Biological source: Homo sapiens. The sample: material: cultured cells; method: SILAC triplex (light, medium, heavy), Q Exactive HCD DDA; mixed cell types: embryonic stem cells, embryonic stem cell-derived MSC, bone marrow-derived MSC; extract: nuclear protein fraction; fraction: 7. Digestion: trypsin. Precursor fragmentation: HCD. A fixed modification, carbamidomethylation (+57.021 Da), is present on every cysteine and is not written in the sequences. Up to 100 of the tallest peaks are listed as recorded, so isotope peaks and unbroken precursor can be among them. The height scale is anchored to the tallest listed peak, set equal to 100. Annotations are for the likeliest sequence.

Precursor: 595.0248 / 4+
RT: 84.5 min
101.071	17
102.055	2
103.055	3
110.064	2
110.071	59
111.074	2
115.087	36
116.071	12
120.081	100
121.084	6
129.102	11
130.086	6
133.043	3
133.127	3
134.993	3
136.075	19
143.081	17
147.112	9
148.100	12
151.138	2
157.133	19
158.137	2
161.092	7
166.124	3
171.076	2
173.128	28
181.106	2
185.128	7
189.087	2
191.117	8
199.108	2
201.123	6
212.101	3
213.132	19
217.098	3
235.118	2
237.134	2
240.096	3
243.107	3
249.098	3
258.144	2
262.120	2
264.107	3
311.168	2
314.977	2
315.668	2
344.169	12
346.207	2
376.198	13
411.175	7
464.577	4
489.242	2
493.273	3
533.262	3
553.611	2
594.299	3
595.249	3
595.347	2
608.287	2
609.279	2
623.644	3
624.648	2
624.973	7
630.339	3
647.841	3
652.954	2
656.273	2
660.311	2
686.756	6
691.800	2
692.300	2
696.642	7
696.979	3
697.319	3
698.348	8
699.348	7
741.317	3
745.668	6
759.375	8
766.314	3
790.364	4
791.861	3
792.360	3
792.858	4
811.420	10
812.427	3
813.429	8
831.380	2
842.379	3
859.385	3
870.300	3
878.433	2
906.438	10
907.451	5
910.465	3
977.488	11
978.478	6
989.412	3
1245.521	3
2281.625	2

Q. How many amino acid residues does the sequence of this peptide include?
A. It has 20 residues.

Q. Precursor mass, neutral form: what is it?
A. 2376.070 Da, found by subtracting 1.00728 from the m/z and multiplying the difference by 4.

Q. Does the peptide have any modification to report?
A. No.

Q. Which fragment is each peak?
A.
  101.071 imm(Q)
  102.055 imm(E)
  110.071 imm(H)
  111.074 imm(H) 13C
  115.087 a2
  120.081 imm(F)
  121.084 imm(F) 13C
  129.102 y1-H2O
  130.086 y1-NH3
  133.043 imm(C(cam))
  143.081 b2
  147.112 y1
  237.134 internal HV
  243.107 internal NQ
  258.144 y2-NH3
  315.668 y5²⁺
  346.207 y3
  489.242 y8²⁺
  493.273 y4
  691.800 b12-H2O²⁺
  692.300 b12-H2O²⁺ 13C
  696.642 y17³⁺
  696.979 y17³⁺ 13C
  697.319 y17³⁺ 13C2
  745.668 y18³⁺
  759.375 y6
  790.364 y13²⁺
  906.438 y7
  977.488 y8

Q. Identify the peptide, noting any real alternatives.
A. AAFNQEHVSCQQAFEHFAQK, 0.99